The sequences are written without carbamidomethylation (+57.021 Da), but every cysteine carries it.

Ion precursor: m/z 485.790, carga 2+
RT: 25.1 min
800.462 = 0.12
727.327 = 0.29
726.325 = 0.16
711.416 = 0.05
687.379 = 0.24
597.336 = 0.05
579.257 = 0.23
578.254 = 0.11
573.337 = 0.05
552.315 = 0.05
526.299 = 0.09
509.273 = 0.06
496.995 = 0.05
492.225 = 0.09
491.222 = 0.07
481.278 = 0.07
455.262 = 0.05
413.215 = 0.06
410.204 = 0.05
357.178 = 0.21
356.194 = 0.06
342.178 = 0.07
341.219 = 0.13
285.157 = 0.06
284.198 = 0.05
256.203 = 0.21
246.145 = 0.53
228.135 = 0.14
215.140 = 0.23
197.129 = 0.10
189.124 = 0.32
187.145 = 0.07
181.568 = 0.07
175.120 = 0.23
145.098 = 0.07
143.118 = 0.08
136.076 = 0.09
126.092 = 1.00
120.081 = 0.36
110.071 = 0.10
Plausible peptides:
- K(ac)LNK(ac)IDR, 0.90
Modifications: acetylation on K1 and acetylation on K4
Chemical formula: C42H75N13O13
Monoisotopic mass: 969.5607 Da
Matched intensity: 34%
Cleavages seen: 5 of 6
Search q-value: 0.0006
Protein: Small ribosomal subunit protein uS13m (SWS2, P53937)
Protein positions: 113-119
Species: Saccharomyces cerevisiae
Measured neutral mass: 969.565 Da
Annotation:
175.12: y_1
573.34: y_4
687.38: y_5
800.46: y_6
284.20: b_2
341.22: b_5^2+
143.12: a_1
256.20: a_2
126.09: imm(K(ac)-NH3)

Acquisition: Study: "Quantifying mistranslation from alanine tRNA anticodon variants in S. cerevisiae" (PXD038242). Organism: Saccharomyces cerevisiae. Sample conditions: material: cells; medium: medium lacking leucine and uracil. The proteins were cleaved with trypsin. Fragmentation by HCD; spectra measured on Orbitrap Eclipse.